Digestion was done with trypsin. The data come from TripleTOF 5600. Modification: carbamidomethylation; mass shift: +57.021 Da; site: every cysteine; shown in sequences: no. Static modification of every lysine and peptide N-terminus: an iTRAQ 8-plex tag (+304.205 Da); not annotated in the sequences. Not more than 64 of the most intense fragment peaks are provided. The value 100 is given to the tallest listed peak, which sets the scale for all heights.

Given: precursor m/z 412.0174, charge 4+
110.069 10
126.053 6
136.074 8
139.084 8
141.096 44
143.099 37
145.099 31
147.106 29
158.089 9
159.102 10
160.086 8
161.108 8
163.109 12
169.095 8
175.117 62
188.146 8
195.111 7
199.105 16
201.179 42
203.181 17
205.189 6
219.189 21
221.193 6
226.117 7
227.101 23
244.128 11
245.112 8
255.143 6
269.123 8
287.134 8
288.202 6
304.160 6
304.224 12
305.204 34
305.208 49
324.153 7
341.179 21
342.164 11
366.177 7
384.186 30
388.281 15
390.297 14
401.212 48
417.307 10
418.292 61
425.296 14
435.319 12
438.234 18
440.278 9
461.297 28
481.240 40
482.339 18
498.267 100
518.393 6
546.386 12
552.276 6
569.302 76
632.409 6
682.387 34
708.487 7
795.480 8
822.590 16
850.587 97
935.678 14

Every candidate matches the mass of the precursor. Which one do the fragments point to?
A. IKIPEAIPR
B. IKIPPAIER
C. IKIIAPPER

(C)

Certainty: very strong
Ion assignments:
y(1): 175.117
y(2): 304.160
y(3): 401.212
y(4): 498.267
y(5): 569.302
y(6): 682.387
y(7): 795.480
b(1): 418.292
b(2): 850.587
b(3)++: 482.339
y(1)-NH3: 158.089
y(2)-NH3: 287.134
y(3)-NH3: 384.186
y(4)-NH3: 481.240
y(5)-NH3: 552.276
a(1): 390.297
a(2): 822.590
a(3): 935.678
internal AP: 169.095
internal PP: 195.111
internal PE-CO: 199.105
internal PE: 227.101
internal PPE: 324.153
internal KI-CO: 518.393
internal KI: 546.386